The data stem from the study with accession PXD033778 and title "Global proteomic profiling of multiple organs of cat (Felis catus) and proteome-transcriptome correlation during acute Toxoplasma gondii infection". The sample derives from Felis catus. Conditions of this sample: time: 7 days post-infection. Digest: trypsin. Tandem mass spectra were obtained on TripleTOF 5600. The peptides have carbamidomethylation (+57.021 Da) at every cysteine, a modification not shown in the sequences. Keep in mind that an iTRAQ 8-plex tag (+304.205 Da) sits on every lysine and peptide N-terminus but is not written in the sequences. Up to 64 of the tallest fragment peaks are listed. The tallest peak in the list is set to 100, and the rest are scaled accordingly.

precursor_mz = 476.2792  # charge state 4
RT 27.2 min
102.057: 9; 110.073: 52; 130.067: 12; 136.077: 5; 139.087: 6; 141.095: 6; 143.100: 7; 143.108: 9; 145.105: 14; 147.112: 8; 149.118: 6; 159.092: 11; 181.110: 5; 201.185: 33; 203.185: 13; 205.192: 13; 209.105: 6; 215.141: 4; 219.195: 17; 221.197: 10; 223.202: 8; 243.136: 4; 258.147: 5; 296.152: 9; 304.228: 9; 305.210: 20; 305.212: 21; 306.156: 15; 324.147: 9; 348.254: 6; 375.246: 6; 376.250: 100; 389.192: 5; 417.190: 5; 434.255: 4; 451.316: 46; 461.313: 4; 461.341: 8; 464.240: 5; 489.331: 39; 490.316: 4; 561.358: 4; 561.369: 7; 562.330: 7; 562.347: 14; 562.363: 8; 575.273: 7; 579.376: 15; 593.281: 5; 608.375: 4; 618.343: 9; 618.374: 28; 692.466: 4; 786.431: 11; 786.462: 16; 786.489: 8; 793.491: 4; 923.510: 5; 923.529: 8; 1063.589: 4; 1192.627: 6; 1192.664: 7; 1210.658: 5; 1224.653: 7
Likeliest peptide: ALEPAHWTIQK (0.99)
Modifications: only the fixed ones
Mass error: -5.6 ppm
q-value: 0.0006
From protein: Amine oxidase (AOC3, A0ABI7X855)
Protein positions: 253-263
Taxon: Felis catus
Measured neutral mass: 1901.088 Da
Residues the ladder does not order: P4-A5, W7-T8
Labelled peaks: 376.250 is b1, 110.073 is immonium H, 451.316 is y1, 489.331 is b2, 618.374 is b3, 305.212 is whole tag, 786.462 is b5, 579.376 is y2, 306.156 is internal PAH, 562.347 is y2-NH3, 159.092 is immonium W, 324.147 is internal HW, 296.152 is internal HW-CO, 923.529 is b6, 461.341 is a2, 561.369 is y2-H2O, 348.254 is a1, 1192.627 is b8-H2O, 209.105 is internal AH, 593.281 is internal PAHWT, 1210.658 is b8, 181.110 is internal AH-CO, 215.141 is internal TI, 692.466 is y3